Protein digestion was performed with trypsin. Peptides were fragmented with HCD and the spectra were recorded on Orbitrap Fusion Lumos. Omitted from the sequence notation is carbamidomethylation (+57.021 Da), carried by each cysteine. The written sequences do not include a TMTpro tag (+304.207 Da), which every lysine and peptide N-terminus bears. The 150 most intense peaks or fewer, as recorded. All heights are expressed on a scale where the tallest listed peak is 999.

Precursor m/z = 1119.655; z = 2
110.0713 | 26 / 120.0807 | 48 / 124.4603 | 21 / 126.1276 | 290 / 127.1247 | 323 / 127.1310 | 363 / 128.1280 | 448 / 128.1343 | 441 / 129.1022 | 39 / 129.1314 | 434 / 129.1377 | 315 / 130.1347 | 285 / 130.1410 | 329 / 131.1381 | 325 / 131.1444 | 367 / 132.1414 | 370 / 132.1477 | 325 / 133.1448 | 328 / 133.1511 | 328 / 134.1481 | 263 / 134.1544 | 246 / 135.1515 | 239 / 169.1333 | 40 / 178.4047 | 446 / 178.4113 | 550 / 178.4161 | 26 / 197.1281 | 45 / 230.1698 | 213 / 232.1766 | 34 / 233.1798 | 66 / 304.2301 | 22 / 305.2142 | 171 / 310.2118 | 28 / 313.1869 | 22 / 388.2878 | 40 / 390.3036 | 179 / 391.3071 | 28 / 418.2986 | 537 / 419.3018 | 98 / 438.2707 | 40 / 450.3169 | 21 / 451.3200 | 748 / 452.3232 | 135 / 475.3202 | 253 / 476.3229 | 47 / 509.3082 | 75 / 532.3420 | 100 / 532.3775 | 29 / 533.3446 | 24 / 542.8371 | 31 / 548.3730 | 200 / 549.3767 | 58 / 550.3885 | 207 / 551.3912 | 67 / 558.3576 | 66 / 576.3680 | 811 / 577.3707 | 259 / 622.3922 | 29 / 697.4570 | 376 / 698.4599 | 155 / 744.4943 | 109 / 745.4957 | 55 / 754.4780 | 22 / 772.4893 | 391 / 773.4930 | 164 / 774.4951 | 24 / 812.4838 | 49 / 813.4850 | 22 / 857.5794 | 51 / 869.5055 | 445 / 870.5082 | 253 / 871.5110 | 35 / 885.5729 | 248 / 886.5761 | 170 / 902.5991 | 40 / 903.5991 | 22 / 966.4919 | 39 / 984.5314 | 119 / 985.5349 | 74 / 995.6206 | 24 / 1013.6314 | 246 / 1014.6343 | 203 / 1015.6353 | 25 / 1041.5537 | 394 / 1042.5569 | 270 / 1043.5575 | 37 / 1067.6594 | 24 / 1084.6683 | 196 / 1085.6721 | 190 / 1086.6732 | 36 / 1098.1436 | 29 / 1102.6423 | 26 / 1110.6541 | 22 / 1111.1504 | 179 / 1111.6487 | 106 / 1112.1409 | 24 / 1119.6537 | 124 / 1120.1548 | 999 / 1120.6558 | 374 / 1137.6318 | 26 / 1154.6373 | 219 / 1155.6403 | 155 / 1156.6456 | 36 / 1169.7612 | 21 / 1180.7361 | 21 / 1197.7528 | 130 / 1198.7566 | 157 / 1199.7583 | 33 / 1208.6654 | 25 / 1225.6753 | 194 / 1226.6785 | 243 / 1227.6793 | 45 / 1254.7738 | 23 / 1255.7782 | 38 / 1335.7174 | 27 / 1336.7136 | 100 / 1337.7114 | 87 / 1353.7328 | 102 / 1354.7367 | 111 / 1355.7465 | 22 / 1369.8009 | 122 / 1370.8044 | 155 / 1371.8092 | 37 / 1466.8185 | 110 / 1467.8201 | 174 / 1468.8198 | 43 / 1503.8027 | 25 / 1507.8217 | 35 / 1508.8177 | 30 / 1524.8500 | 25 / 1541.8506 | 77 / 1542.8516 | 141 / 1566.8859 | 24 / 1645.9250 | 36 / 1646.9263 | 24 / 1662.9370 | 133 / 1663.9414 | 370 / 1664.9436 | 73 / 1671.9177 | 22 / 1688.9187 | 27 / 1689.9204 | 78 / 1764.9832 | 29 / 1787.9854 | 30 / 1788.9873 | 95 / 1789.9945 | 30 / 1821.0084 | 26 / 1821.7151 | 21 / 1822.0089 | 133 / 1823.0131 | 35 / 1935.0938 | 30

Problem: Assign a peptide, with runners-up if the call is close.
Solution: LGTPVLQALGDGDFVK
Conf.: 99%

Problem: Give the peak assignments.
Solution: F immonium 120.0807, reporter ion 126.1276, reporter ion 127.1247, reporter ion 127.1310, reporter ion 128.1280, reporter ion 128.1343, reporter ion 129.1314, reporter ion 129.1377, reporter ion 130.1347, reporter ion 130.1410, reporter ion 131.1381, reporter ion 131.1444, reporter ion 132.1414, reporter ion 132.1477, reporter ion 133.1448, reporter ion 133.1511, reporter ion 134.1481, reporter ion 134.1544, reporter ion 135.1515, internal-PV-CO 169.1333, internal-PV 197.1281, tag ion 305.2142, internal-PVL 310.2118, internal-LQA 313.1869, a1 390.3036, a1 iso1 391.3071, b1 418.2986, b1 iso1 419.3018, internal-PVLQ 438.2707, y1 451.3200, y1 iso1 452.3232, b2 475.3202, b2 iso1 476.3229, internal-PVLQA 509.3082, y2-H2O 532.3775, a3 548.3730, a3 iso1 549.3767, y2 550.3885, y2 iso1 551.3912, b3-H2O 558.3576, b3 576.3680, b3 iso1 577.3707, internal-PVLQAL 622.3922, y3 697.4570, y3 iso1 698.4599, a5 744.4943, a5 iso1 745.4957, b5-H2O 754.4780, b5 772.4893, b5 iso1 773.4930, b5 iso2 774.4951, y4 812.4838, y4 iso1 813.4850, a6 857.5794, y5 869.5055, y5 iso1 870.5082, y5 iso2 871.5110, b6 885.5729, b6 iso1 886.5761, y6 984.5314, y6 iso1 985.5349, b7-H2O 995.6206, b7 1013.6314, b7 iso1 1014.6343, b7 iso2 1015.6353, y7 1041.5537, y7 iso1 1042.5569, y7 iso2 1043.5575, b8 1084.6683, b8 iso1 1085.6721, b8 iso2 1086.6732, precursor-H2O^2+ 1110.6541, precursor-NH3^2+ 1111.1504, precursor-NH3^2+ iso1 1111.6487, precursor-NH3^2+ iso2 1112.1409, precursor^2+ 1119.6537, y8 1154.6373, y8 iso1 1155.6403, y8 iso2 1156.6456, a9 1169.7612, b9-NH3 1180.7361, b9 1197.7528, b9 iso1 1198.7566, b9 iso2 1199.7583, y9 1225.6753, y9 iso1 1226.6785, y9 iso2 1227.6793, b10 1254.7738, y10-H2O 1335.7174, y10-NH3 1336.7136, y10-NH3 iso1 1337.7114, y10 1353.7328, y10 iso1 1354.7367, y10 iso2 1355.7465, b11 1369.8009, b11 iso1 1370.8044, b11 iso2 1371.8092, y11 1466.8185, y11 iso1 1467.8201, y11 iso2 1468.8198, b13 1541.8506, b13 iso1 1542.8516, y13-NH3 1645.9250, y13-NH3 iso1 1646.9263, y13 1662.9370, b14 1688.9187, b15 1787.9854, y15 1821.0084

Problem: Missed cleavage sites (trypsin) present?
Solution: Count: 0.

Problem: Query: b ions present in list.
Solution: b1, b2, b3, b5, b6, b7, b8, b9, b10, b11, b13, b14 and b15.

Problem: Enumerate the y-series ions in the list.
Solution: y1, y2, y3, y4, y5, y6, y7, y8, y9, y10, y11, y13 and y15.